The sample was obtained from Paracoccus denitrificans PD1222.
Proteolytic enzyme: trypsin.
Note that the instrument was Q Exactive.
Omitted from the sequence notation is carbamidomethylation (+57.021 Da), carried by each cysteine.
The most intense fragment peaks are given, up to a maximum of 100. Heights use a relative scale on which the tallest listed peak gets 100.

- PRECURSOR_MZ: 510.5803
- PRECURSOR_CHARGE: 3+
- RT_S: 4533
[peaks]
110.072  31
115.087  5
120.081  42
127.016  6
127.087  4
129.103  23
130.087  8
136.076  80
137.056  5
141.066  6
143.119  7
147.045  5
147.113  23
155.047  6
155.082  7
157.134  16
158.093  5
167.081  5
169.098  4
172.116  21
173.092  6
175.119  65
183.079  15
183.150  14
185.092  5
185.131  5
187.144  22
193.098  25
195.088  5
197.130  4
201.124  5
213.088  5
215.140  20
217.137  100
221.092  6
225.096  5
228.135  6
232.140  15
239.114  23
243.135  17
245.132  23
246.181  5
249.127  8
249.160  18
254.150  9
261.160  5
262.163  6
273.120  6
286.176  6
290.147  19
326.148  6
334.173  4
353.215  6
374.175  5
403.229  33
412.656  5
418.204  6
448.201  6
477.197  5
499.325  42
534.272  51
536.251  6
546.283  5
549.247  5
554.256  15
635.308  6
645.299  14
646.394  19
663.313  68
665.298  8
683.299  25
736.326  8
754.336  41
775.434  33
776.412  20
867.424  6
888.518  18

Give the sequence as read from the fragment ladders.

With a charge of 3+, the precursor at m/z 510.5803 amounts to 1528.719 Da as a neutral molecule.

y series (read from the C-terminus; start 19.018, water plus a proton):
y1 175.119: +156.101 = R
y2 290.147: +115.028 = D
y3 403.229: +113.082 = L/I
y4 534.272: +131.043 = M
y5 663.313: +129.041 = E
What remains between the final y ion and the whole peptide (MH+)? 866.41 = unidentified residues

b-ion series, N-terminus onward, starting at 1.007 (a proton):
b2 239.114: +238.107 = tentatively H + T, order unknown
b3 326.148: +87.034 = S
b5 554.256: +228.108 = tentatively D + L/I, or E + V, or M + P, order unknown
b6 683.299: +129.043 = E
b7 754.336: +71.037 = A
b8 867.424: +113.088 = L/I

So far the sequence reads [gap 238.107]S[gap 228.108]EALEMLDR, with masses in place of the unread parts. Mass does not tell L from I, so L stands for either.

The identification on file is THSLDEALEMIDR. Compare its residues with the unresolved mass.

- TH: calculated 238.107, observed 238.107
- LD: calculated 228.111, observed 228.108
The whole peptide comes to 1528.719 Da, against 1528.719 measured.

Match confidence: 0.99
What each peak is: H immonium = 110.072; y1-NH3 = 158.093; y1 = 175.119; b2 = 239.114; y2-NH3 = 273.120; y2 = 290.147; b3 = 326.148; internal LEM = 374.175; y3 = 403.229; y4 = 534.272; b5-H2O = 536.251; b5 = 554.256; y5-H2O = 645.299; y5 = 663.313; b6-H2O = 665.298; b6 = 683.299; b7-H2O = 736.326; b7 = 754.336; b8 = 867.424